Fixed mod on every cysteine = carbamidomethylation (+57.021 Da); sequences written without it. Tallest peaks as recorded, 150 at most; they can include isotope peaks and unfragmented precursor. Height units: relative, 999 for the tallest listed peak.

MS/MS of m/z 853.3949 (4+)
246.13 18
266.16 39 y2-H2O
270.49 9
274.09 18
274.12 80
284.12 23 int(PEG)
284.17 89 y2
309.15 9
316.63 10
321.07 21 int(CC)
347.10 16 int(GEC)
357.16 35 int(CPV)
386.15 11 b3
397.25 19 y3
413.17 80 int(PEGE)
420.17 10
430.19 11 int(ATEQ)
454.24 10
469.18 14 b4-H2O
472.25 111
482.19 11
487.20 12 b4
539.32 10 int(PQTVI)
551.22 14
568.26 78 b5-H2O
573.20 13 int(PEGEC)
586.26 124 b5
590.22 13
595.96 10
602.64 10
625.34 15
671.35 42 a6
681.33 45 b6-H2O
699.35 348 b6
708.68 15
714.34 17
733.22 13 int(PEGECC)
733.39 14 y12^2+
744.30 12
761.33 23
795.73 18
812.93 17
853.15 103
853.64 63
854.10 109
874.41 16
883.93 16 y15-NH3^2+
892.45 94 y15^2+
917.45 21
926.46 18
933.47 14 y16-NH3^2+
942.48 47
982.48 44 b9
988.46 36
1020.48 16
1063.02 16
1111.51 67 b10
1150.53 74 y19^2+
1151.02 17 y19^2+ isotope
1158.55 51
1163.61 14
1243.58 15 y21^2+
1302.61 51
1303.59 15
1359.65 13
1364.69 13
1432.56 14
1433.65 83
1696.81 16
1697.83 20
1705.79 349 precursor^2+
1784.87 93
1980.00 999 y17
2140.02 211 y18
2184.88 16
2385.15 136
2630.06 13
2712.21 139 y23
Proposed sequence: CPQTVIPEGECCPVCSATEQREPTNLLHK (90%)
Modifications: only the fixed ones
Calculated monoisotopic mass: 3409.5523 Da
Mass error: -0.5 ppm
Share of listed intensity explained: 68%
Backbone bonds with an ion: 13 of 28
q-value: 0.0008
Protein: Isoform 2 of Extracellular matrix protein 2 (ECM2, O94769-2)
Residues: 143-171
Neutral mass: 3409.550 Da

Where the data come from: Species sampled: Homo sapiens. The protease used was trypsin. Tandem mass spectra were obtained on Q Exactive. Fragment peaks have been charge-reduced to 1+ wherever their charge could be determined.